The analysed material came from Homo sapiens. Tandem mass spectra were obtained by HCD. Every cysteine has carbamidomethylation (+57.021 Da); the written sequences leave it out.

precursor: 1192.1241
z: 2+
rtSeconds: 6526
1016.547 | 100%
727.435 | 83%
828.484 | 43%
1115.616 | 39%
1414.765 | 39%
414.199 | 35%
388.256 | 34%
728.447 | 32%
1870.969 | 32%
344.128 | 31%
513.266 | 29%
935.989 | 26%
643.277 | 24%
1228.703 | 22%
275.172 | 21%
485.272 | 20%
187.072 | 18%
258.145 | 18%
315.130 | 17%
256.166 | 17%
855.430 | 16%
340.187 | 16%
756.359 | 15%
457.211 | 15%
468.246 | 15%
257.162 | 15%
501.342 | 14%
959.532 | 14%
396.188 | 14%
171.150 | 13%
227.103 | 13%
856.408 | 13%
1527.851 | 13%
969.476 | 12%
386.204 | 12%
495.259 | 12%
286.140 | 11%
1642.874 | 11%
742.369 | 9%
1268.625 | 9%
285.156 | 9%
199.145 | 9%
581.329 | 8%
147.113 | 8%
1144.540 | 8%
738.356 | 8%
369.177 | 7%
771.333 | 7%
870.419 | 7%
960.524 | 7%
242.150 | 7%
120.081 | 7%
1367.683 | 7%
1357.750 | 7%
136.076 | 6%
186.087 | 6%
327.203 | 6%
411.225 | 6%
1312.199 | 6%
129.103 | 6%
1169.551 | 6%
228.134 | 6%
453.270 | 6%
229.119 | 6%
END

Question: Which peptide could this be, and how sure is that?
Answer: VVGAGEPMDLGELVGMTPEIIQK
Match probability: 0.90

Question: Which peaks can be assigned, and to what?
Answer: y1-H2O (129.103), y1 (147.113), a2 (171.150), int(GAG) (186.087), int(GE) (187.072), b2 (199.145), int(EP) (227.103), int(VGA) (228.134), int(DL) (229.119), int(IQ) (242.150), b3 (256.166), y2-H2O (257.162), y2-NH3 (258.145), y2 (275.172), int(VGAG) (285.156), int(DLG) (286.140), int(GAGE) (315.130), b4 (327.203), int(PEI) (340.187), int(PMD) (344.128), y3 (388.256), int(PEII) (453.270), int(PMDL) (457.211), a6 (485.272), b6-H2O (495.259), y4 (501.342), b6 (513.266), int(PEIIQ) (581.329), int(PMDLGE) (643.277), y6 (727.435), y7 (828.484), y17++ (935.989), y8 (959.532), b10 (969.476), y9 (1016.547), y10 (1115.616), y11 (1228.703), b13 (1268.625), y12 (1357.750), b14 (1367.683), y13 (1414.765), y14 (1527.851), y15 (1642.874), y17 (1870.969)